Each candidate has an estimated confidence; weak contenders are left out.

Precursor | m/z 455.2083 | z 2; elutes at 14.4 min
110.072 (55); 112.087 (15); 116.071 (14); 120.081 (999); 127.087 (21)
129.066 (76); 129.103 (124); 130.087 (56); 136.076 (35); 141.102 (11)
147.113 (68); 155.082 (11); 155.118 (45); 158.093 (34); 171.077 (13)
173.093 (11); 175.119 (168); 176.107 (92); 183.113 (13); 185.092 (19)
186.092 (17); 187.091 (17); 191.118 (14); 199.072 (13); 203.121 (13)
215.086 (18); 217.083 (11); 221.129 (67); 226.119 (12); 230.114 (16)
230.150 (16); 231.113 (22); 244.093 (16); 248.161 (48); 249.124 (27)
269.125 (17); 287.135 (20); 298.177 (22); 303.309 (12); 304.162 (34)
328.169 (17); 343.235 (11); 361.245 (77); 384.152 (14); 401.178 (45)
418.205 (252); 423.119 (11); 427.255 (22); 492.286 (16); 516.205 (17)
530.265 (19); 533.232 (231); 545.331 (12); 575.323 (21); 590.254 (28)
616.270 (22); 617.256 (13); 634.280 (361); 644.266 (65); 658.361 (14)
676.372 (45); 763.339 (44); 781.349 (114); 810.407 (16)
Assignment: GAFTDNER
Confidence: near certain, 99%
Calculated monoisotopic mass: 908.3988 Da
Explained intensity: 68%
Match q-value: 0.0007
Organism: Mus musculus
Precursor neutral mass: 908.402 Da
Fragment matches: y(1) at 175.119 | y(2) at 304.162 | y(3) at 418.205 | y(4) at 533.232 | y(5) at 634.280 | y(6) at 781.349 | b(2) at 129.066 | y(1)-NH3 at 158.093 | y(2)-NH3 at 287.135 | y(3)-NH3 at 401.178 | y(4)-NH3 at 516.205 | y(5)-H2O at 616.270 | y(5)-NH3 at 617.256 | y(6)-H2O at 763.339 | internal TD-H2O at 199.072 | internal TD at 217.083 | internal FT-CO at 221.129 | internal FT-H2O at 231.113 | internal NE at 244.093 | internal FT at 249.124 | imm(R-NH3) at 112.087 | imm(F) at 120.081

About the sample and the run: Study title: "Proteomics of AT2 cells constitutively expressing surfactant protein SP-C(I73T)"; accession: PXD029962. Biological source: Mus musculus. The sample: strain: C57BL/6J; material: isolated lung alveolar type 2 cells; genotype: Sftpc I73T knock-in with Emc3 deletion in AT2 cells (I73T/CreERT;Emc3 flox/flox). The proteins were cleaved with trypsin. The spectra come from Q Exactive HF, and fragmentation was by HCD.